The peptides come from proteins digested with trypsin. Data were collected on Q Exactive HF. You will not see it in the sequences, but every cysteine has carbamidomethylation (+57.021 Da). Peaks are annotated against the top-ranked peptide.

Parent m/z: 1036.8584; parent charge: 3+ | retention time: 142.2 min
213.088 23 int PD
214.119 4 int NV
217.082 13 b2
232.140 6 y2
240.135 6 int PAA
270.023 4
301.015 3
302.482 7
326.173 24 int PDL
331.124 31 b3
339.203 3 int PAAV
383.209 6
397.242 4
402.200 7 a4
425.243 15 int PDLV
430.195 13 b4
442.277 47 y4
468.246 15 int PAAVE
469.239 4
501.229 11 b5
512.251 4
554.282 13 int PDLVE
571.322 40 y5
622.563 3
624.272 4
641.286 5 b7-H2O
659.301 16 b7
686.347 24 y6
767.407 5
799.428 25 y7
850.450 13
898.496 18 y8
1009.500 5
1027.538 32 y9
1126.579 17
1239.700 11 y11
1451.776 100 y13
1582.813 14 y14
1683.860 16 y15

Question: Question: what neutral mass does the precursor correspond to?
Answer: 3107.553 Da [(m/z − 1.00728) × 3].

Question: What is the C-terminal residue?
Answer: R = arginine.

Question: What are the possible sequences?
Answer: SENVAGTPAAVEWLTMPDLVEVLDEPLGR
How sure: 0.99

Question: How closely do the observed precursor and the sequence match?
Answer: theoretical_mz=1036.8568; error=+1.6 ppm.

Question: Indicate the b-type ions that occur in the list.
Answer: b2, b3, b4, b5 and b7.

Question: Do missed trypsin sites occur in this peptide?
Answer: None.

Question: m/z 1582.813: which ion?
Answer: m/z 1582.813 corresponds to y14, i.e. the last 14 residues (MPDLVEVLDEPLGR), charge 1+.